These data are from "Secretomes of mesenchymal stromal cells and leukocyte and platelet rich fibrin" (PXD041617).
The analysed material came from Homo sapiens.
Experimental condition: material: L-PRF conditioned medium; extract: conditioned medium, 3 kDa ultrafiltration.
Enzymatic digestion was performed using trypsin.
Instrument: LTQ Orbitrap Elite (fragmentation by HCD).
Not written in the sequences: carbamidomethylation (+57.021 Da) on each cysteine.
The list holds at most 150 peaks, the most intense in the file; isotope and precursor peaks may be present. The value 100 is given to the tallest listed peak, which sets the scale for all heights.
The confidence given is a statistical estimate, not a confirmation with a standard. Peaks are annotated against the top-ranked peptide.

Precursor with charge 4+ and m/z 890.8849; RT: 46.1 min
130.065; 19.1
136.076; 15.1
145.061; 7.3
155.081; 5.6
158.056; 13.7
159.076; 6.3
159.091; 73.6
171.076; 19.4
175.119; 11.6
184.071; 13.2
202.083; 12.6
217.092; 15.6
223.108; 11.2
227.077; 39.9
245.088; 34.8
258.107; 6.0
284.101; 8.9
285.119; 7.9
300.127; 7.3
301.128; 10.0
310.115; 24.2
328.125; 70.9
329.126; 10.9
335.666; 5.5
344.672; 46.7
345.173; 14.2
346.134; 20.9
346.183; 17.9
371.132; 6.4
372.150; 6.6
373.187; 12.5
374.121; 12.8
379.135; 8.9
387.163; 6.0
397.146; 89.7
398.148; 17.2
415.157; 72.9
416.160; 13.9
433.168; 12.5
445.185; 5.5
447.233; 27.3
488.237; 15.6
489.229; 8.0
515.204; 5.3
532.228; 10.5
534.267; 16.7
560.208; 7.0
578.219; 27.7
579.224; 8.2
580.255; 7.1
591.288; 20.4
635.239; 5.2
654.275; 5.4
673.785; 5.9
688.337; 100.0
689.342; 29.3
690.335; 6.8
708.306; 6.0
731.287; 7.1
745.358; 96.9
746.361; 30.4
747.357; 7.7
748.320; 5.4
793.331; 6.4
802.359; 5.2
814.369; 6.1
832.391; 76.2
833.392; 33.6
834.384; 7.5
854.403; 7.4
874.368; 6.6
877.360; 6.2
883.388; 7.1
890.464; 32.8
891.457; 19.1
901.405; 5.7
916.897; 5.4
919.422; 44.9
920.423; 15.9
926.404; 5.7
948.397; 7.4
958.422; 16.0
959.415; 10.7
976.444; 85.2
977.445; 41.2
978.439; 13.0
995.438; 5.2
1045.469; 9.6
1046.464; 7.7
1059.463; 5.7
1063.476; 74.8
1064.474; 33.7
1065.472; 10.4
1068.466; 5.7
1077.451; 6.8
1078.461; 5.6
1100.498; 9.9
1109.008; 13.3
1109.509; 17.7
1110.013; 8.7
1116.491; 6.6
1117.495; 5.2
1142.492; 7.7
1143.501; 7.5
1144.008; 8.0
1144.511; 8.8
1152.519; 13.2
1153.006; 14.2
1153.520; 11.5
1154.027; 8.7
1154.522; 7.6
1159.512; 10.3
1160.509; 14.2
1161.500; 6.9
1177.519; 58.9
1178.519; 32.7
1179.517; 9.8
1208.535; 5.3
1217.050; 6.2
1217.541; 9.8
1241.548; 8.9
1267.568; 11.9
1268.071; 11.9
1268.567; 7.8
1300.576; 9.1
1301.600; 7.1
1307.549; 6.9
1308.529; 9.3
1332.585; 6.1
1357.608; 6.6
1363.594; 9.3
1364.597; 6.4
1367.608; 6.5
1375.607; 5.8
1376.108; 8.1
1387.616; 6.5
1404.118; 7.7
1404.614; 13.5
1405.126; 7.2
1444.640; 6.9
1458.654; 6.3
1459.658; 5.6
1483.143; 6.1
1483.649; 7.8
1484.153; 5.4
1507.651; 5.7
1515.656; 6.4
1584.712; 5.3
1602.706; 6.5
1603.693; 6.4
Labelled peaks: 136.076 imm(Y), 145.061 GS internal, 155.081 GP internal, 158.056 b2, 159.076 GT internal, 159.091 imm(W), 175.119 y1, 184.071 NS-H2O internal, 202.083 NS internal, 217.092 a3, 227.077 b3-H2O, 245.088 b3, 301.128 WN internal, 328.125 b4-H2O, 329.126 b4-H2O isotope, 335.666 y7-H2O++, 344.672 y7++, 345.173 y7++ isotope, 346.134 b4, 346.183 y3, 373.187 y8++, 415.157 b5-H2O, 416.160 b5-H2O isotope, 433.168 b5, 445.185 GSWN internal, 447.233 y4, 534.267 y5, 578.219 b6-H2O, 579.224 b6-H2O isotope, 580.255 y13-H2O++, 591.288 y6, 635.239 b7-H2O, 673.785 y14-NH3++, 688.337 y7, 689.342 y7 isotope, 745.358 y8, 746.361 y8 isotope, 832.391 y9, 833.392 y9 isotope, 901.405 y10-H2O, 916.897 y20-NH3++, 919.422 y10, 920.423 y10 isotope, 948.397 b19++, 976.444 y11, 977.445 y11 isotope, 1045.469 y12-H2O, 1046.464 y12-H2O isotope, 1063.476 y12, 1064.474 y12 isotope, 1065.472 y12 2nd isotope, 1100.498 y23-NH3++, 1109.008 y23++, 1109.509 y23++ isotope, 1110.013 y23++ 2nd isotope, 1152.519 y24++, 1159.512 y13-H2O, 1160.509 y13-H2O isotope, 1177.519 y13, 1178.519 y13 isotope, 1179.517 y13 2nd isotope, 1208.535 y25-NH3++, 1217.050 y25++, 1267.568 y26++, 1268.071 y26++ isotope, 1268.567 y26++ 2nd isotope, 1363.594 y14, 1364.597 y14 isotope, 1375.607 y28++, 1376.108 y28++ isotope, 1404.118 y29++, 1404.614 y29++ isotope, 1405.126 y29++ 2nd isotope, 1483.143 y31++, 1483.649 y31++ isotope, 1484.153 y31++ 2nd isotope, 1507.651 y16
Match: [Carbamyl]-GGSTSYGTGSETESPRNPSSAGSWNSGSSGPGSTGNR
Match confidence: probable, 85%
Modifications: carbamylation on the N-terminus | Chemical formula: C140H214N48O62 | Calculated monoisotopic mass: 3559.5068 Da | Matched intensity: 70% | Bond coverage: 26 of 36 | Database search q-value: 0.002 | Organism: Homo sapiens | Precursor neutral mass: 3559.510 Da